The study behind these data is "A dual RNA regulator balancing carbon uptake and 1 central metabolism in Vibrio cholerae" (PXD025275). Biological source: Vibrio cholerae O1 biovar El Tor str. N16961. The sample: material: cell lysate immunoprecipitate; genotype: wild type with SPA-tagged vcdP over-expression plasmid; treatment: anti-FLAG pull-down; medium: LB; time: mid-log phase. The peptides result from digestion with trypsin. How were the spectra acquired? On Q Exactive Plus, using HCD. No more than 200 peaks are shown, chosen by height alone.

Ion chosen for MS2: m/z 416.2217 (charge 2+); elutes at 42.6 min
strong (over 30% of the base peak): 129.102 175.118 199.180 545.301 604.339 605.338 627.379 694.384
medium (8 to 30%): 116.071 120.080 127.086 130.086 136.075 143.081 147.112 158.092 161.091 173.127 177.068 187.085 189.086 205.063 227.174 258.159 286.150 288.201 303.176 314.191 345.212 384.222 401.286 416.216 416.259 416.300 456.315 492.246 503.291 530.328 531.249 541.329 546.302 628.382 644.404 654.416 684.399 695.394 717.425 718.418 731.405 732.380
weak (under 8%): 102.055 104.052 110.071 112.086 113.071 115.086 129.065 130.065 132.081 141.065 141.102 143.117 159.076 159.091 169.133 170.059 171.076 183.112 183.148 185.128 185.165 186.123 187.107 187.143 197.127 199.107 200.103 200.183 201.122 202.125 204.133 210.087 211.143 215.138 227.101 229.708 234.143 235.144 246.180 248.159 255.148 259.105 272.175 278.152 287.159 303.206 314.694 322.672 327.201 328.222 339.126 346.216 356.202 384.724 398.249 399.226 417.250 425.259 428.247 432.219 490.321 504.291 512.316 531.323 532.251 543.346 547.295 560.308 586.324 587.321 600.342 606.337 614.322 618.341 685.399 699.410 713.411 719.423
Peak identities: immonium E (102.055), immonium M (104.052), immonium R-17 (112.086), b2-64 (141.065), y1-17 (158.092), y1 (175.118), a2 (177.068), b2 (205.063), y2 (288.201), y5^2+ (314.191), y5^2+ iso1 (314.694), p-64^2+ (384.222), p-64^2+ iso1 (384.724), y3 (401.286), y4-18 (512.316), y4 (530.328), y5 (627.379), y5 iso1 (628.382), y6 (684.399), y6 iso1 (685.399)
Candidate: M[Oxidation]GPELLR
Reliability: 0.99
Alternatives: n/a
Formula: C35H62N10O11S | Calculated monoisotopic mass: 830.4320 Da | Precursor error: -3.8 ppm | Bond coverage: 6 of 6 | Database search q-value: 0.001 | Protein match: Proline--tRNA ligase (proS, Q9KTM7) | Protein's organism: Vibrio cholerae | Neutral mass: 830.429 Da